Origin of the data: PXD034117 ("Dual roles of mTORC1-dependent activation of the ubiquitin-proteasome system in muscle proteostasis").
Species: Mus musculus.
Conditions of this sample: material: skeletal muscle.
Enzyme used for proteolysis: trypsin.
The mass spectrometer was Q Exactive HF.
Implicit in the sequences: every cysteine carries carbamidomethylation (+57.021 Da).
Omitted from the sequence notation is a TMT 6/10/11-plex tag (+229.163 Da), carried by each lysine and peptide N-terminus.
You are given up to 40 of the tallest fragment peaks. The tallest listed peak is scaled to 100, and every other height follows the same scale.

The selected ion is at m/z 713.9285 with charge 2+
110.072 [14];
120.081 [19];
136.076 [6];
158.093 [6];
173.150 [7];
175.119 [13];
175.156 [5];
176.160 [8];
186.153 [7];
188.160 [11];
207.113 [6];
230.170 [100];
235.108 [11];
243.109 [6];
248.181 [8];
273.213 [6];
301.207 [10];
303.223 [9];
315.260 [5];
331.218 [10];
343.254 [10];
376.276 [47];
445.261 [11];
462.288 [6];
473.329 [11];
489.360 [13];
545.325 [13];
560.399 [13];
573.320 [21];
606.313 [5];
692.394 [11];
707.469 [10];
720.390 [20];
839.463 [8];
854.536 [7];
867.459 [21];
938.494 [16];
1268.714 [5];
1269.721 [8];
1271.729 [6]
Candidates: {"TNQFFAIK": 0.99}
Formula: C62[13C]8H109N13[15N]2O16
Monoisotopic mass: 1425.8386 Da
Matched intensity: 67%
Backbone bonds with an ion: 7 of 7
Source protein: Protein kinase C theta type (Prkcq, Q02111)
Species: Mus musculus
Measured neutral mass: 1425.842 Da
Stretches of unproven order: none
Annotation:
ion	m/z
immonium F	120.081
intact tag	230.170
int(NQ)	243.109
a1	303.223
b1	331.218
y1	376.276
b2	445.261
y2	489.360
a3	545.325
y3	560.399
b3	573.320
a4	692.394
y4	707.469
b4	720.390
a5	839.463
y5	854.536
b5	867.459
b6	938.494